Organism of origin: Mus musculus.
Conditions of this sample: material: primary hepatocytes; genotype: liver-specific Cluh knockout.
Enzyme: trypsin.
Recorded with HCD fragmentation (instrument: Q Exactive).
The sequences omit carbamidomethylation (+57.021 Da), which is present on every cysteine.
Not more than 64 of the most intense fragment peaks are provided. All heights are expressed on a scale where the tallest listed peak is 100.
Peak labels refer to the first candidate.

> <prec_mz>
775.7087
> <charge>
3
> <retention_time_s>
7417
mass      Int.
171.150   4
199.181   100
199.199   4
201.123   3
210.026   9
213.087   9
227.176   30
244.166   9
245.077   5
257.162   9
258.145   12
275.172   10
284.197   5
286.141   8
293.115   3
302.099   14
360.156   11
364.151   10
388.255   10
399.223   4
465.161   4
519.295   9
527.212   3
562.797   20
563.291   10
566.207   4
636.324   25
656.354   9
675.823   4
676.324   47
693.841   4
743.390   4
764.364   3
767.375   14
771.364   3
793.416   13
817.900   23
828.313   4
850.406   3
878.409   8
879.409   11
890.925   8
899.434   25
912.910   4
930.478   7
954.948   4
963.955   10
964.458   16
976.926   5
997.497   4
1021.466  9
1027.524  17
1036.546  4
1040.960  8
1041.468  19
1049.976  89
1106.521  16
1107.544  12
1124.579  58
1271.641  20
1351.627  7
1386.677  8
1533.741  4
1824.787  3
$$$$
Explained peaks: a2 at 199.181; b2 at 227.176; int DE at 245.077; y2-H2O at 257.162; y2-NH3 at 258.145; y2 at 275.172; b3 at 284.197; int LGD at 286.141; int EY at 293.115; int GDE at 302.099; int DFP at 360.156; int TFD at 364.151; y3 at 388.255; b4 at 399.223; int GDEY at 465.161; y4 at 519.295; int YTFD at 527.212; y9²⁺ at 562.797; y10²⁺ at 636.324; y5 at 656.354; y11²⁺ at 693.841; y12²⁺ at 767.375; y6 at 793.416; y13²⁺ at 817.900; y14-NH3²⁺ at 890.925; y14²⁺ at 899.434; y7 at 930.478; y15-H2O²⁺ at 954.948; y15²⁺ at 963.955; y15²⁺ M+1 at 964.458; y16²⁺ at 1021.466; y8 at 1027.524; y17-H2O²⁺ at 1040.960; y17-NH3²⁺ at 1041.468; y17²⁺ at 1049.976; y18²⁺ at 1106.521; y9-NH3 at 1107.544; y9 at 1124.579; y10 at 1271.641; y11 at 1386.677; y12 at 1533.741
Possible peptides:
* LLGDEYTFDFPPHHHMIQK - 0.99
Intensity explained: 81%; Bonds covered: 17 of 18; Order not fixed by the main ion series: Q18-K19